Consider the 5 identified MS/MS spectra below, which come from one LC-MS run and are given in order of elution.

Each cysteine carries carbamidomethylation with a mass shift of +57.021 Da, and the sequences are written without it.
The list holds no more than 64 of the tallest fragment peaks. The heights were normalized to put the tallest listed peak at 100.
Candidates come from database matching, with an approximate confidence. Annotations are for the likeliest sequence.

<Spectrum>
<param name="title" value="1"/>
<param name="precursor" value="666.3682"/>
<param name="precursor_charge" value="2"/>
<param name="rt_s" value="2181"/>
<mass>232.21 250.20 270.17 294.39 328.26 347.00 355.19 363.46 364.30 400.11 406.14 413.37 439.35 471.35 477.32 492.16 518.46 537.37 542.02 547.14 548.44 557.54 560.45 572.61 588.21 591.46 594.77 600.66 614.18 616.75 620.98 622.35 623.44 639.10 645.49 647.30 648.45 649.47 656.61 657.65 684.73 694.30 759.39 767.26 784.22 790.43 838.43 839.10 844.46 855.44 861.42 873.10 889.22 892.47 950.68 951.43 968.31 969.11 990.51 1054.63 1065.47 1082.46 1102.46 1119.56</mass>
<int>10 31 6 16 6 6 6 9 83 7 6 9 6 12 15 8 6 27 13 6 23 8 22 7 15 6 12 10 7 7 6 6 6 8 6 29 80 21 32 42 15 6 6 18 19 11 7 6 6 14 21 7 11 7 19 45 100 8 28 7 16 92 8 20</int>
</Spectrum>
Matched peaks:
* 250.20 = y2 +PK(+6.02)
* 364.30 = y3 +N
* 477.32 = y4 +I
* 548.44 = y5 +A
* 790.43 = y7 +NQ
* 861.42 = y8 +A
* 990.51 = y9 +E
* 1119.56 = y10 +E
* 560.45 = y10²⁺
* 616.75 = y11²⁺ +L
* 471.35 = b4
* 784.22 = b7 +ANQ
* 855.44 = b8 +A
* 968.31 = b9 +I
* 1082.46 = b10 +N
* 232.21 = y2-H2O
* 844.46 = y8-NH3
* 1102.46 = y10-NH3
* 767.26 = b7-NH3
* 838.43 = b8-NH3
* 951.43 = b9-NH3
* 1065.47 = b10-NH3
* 1054.63 = a10
* 657.65 = p-H2O²⁺
Potential peptides:
  VLEEANQAINPK(+6.02)	99%
Bond coverage: 9 of 11
Protein: Probable ATP-dependent RNA helicase DDX17 (Ddx17, Q501J6)

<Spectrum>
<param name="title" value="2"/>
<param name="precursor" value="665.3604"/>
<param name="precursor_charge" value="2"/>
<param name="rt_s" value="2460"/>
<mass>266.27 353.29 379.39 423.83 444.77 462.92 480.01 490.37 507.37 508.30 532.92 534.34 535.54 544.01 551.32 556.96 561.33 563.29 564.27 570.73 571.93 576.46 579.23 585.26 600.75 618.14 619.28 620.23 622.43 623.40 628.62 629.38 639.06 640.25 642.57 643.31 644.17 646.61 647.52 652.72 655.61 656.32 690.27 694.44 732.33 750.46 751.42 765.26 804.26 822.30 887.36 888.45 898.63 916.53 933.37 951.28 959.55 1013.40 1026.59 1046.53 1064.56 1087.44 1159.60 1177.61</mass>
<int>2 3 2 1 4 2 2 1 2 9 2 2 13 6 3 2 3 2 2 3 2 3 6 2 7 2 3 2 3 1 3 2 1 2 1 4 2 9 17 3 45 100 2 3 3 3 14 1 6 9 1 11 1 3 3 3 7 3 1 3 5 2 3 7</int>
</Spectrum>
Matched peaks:
* 508.30 = y4
* 694.44 = y6 +AD
* 751.42 = y7 +G
* 888.45 = y8 +H
* 444.77 = y8²⁺
* 959.55 = y9 +A
* 600.75 = y11²⁺ +LQ
* 579.23 = b5
* 822.30 = b8 +GAD
* 951.28 = b9 +E
* 1064.56 = b10 +L
* 1177.61 = b11 +L
* 535.54 = y10-H2O²⁺
* 353.29 = b3-H2O
* 561.33 = b5-H2O
* 619.28 = b6-NH3
* 690.27 = b7-NH3
* 804.26 = b8-H2O
* 933.37 = b9-H2O
* 1046.53 = b10-H2O
* 1159.60 = b11-H2O
* 551.32 = a5
* 656.32 = p-H2O²⁺
Potential peptides:
  ELQAHGADELLK(+6.02)	99%
Bond coverage: 9 of 11
Protein: Actin-related protein 2/3 complex subunit 2 (Arpc2, Q9CVB6)

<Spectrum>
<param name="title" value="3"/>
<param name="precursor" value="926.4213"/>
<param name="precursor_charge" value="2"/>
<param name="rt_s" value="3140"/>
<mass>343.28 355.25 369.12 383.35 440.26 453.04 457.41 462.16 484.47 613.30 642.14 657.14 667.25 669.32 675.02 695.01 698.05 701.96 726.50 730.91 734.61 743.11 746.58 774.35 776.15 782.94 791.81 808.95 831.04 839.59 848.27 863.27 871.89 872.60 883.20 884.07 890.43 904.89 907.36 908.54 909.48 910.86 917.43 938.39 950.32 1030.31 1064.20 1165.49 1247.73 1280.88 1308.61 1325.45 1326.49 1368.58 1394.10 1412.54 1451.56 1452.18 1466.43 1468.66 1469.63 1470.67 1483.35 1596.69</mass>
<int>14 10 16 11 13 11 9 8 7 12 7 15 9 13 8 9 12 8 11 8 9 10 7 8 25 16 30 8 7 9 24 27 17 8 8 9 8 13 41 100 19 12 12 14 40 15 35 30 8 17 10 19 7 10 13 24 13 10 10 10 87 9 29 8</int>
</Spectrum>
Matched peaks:
* 369.12 = y3 +MGR(+6.02)
* 613.30 = y5 +ED
* 776.15 = y6 +Y
* 863.27 = y7 +S
* 950.32 = y8 +S
* 1064.20 = y9 +N
* 1165.49 = y10 +T
* 1325.45 = y11 +C
* 1412.54 = y12 +S
* 1469.63 = y13 +G
* 791.81 = y14²⁺ +I
* 848.27 = y15²⁺ +L
* 383.35 = b4
* 440.26 = b5 +G
* 1368.58 = b13
* 1451.56 = y13-H2O
* 669.32 = b7-H2O
* 1466.43 = b14-NH3
* 1596.69 = b15-H2O
* 355.25 = a4
* 917.43 = p-H2O²⁺
* 1326.49 = y11 M+1
* 1470.67 = y13 M+1
Potential peptides:
  VGLIGSCTNSSYEDMGR(+6.02)	99%
Bond coverage: 13 of 16
Protein: Aconitate hydratase, mitochondrial (Aco2, Q99KI0)

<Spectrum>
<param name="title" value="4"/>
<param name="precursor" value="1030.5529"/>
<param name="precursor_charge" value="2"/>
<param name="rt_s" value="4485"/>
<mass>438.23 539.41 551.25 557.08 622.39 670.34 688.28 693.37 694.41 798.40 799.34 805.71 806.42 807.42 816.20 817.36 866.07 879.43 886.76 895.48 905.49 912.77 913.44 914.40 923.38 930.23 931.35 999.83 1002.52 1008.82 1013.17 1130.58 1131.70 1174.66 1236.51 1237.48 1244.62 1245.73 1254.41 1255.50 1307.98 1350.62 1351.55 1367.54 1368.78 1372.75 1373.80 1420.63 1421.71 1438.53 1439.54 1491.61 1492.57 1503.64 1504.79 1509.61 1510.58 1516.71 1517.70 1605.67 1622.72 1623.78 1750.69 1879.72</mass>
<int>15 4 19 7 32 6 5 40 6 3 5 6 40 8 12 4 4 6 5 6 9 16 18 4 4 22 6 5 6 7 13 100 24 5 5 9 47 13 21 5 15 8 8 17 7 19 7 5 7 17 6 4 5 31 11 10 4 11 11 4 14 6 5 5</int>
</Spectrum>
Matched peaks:
* 438.23 = y3 +QER(+6.02)
* 551.25 = y4 +L
* 622.39 = y5 +A
* 693.37 = y6 +A
* 806.42 = y7 +L
* 905.49 = y8 +V
* 1130.58 = y10 +PQ
* 1244.62 = y11 +N
* 1372.75 = y12 +Q
* 1503.64 = y13 +M
* 866.07 = y15²⁺ +QV
* 923.38 = y16²⁺ +D
* 557.08 = b5
* 688.28 = b6 +M
* 816.20 = b7 +Q
* 930.23 = b8 +N
* 1254.41 = b11 +PQV
* 1367.54 = b12 +L
* 1438.53 = b13 +A
* 1509.61 = b14 +A
* 1622.72 = b15 +L
* 1750.69 = b16 +Q
* 1879.72 = b17 +E
* 670.34 = b6-H2O
* 798.40 = b7-H2O
* 799.34 = b7-NH3
* 913.44 = b8-NH3
* 1236.51 = b11-H2O
* 1237.48 = b11-NH3
* 1350.62 = b12-NH3
* 1420.63 = b13-H2O
* 1421.71 = b13-NH3
* 1491.61 = b14-H2O
* 1492.57 = b14-NH3
* 1605.67 = b15-NH3
* 694.41 = y6 M+1
* 807.42 = y7 M+1
* 817.36 = b7 M+1
* 914.40 = b8-NH3 M+1
* 931.35 = b8 M+1
* 1131.70 = y10 M+1
* 1245.73 = y11 M+1
* 1255.50 = b11 M+1
* 1351.55 = b12-NH3 M+1
* 1373.80 = y12 M+1
* 1439.54 = b13 M+1
* 1504.79 = y13 M+1
* 1510.58 = b14 M+1
* 1623.78 = b15 M+1
Potential peptides:
  LTDQVMQNPQVLAALQER(+6.02)	99%
Bond coverage: 14 of 17
Protein: Nucleosome assembly protein 1-like 4 (Nap1l4, Q78ZA7)

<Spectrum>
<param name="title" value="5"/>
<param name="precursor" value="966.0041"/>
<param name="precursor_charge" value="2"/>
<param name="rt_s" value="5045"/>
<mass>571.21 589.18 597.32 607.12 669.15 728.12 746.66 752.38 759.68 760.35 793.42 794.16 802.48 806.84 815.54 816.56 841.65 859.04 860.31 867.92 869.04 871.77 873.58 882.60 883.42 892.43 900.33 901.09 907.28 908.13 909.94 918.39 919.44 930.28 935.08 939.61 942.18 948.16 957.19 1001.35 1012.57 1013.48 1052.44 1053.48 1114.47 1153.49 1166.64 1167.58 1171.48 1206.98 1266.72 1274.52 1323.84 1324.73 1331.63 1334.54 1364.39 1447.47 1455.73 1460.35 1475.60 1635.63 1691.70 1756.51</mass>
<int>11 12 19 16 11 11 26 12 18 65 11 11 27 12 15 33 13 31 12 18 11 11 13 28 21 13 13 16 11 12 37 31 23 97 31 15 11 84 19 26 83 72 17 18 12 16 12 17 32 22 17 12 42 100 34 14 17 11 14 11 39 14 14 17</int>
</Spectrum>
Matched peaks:
* 597.32 = y5
* 760.35 = y6 +Y
* 873.58 = y7 +I
* 1114.47 = y10 +LAG
* 1274.52 = y11 +C
* 1331.63 = y12 +G
* 1475.60 = y14 +GS
* 802.48 = y15²⁺ +Q
* 859.04 = y16²⁺ +L
* 1171.48 = b12
* 1334.54 = b13 +Y
* 1447.47 = b14 +L
* 1691.70 = b16 +ED
* 1153.49 = b12-H2O
* 930.28 = y8 or b9
* 1001.35 = y9 or b10
* 957.19 = p-H2O²⁺
Potential peptides:
  TLLQGSGCLAGIYLEDSK(+6.02)	99%
Bond coverage: 11 of 17
Protein: Plectin (Plec, Q9QXS1)

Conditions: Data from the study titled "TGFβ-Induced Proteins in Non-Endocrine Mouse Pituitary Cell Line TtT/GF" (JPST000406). This sample is of Mus musculus origin. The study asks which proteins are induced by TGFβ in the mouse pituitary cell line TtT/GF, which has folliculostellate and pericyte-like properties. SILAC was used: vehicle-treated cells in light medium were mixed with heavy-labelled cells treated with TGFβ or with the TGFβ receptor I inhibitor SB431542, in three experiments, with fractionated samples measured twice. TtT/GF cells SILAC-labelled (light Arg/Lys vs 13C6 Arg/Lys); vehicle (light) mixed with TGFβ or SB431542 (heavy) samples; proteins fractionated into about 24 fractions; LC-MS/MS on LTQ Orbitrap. Recorded for this sample: strain: TtT/GF; material: cultured cells; silac mix: vehicle (light) and SB431542 TGFβ receptor I inhibitor (heavy); fraction: fraction 4. Enzyme: trypsin. What were the spectra measured on? LTQ Orbitrap. MS2 resolution: low (0.5 m/z tolerance).